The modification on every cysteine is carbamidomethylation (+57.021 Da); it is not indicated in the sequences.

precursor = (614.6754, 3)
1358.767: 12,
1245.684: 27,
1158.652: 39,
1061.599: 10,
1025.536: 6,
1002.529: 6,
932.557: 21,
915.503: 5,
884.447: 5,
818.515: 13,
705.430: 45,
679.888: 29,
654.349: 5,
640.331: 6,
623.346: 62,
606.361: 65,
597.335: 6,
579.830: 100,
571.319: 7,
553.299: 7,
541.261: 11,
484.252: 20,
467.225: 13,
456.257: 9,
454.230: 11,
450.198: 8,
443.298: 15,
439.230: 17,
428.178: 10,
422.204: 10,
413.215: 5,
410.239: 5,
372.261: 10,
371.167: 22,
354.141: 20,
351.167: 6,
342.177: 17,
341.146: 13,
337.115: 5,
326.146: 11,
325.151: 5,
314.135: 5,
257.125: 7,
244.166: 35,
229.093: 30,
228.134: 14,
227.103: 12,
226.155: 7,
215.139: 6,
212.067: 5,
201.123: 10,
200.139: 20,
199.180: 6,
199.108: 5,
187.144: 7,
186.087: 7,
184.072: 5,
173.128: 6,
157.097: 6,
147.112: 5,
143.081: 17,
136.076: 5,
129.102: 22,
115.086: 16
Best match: AANNIISPENLVYAKPK
Estimated confidence: high, 99%
Modified residues: none | Chemical formula: C83H136N22O25 | Bond coverage: 15 of 16 | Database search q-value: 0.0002 | Precursor neutral mass: 1841.004 Da | Order taken from the database: none
What each peak is:
ion	m/z
y1	147.11
y2	244.17
y3	372.26
y4	443.30
y5	606.36
y6	705.43
y7	818.52
y8	932.56
y9	1061.60
y10	1158.65
y10++	579.83
y11	1245.68
y11++	623.35
y12	1358.77
y12++	679.89
b2	143.08
b3	257.13
b4	371.17
b5	484.25
b6	597.34
y1-H2O	129.10
y2-H2O	226.16
y10-NH3++	571.32
b4-NH3	354.14
b5-NH3	467.23
a2	115.09
a5	456.26
internal IS-CO	173.13
internal AN	186.09
internal PE-CO	199.11
internal AK	200.14
internal IS	201.12
internal PE	227.10
internal NI	228.13
internal NN	229.09
internal SPE	314.14
internal PEN	341.15
internal NNI	342.18
internal ANNI	413.22
internal SPEN	428.18
internal PENL	454.23
internal PENLV	553.30
Y immonium	136.08

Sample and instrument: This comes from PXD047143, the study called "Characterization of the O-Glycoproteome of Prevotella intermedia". The biological material was derived from Prevotella intermedia ATCC 25611 = DSM 20706. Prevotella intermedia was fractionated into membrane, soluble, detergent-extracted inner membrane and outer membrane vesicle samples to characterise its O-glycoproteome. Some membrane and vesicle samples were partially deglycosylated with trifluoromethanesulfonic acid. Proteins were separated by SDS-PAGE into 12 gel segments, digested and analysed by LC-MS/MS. Experimental condition: strain: ATCC 25611. Enzyme used for proteolysis: trypsin. Spectra were recorded on Orbitrap Fusion Lumos using HCD fragmentation.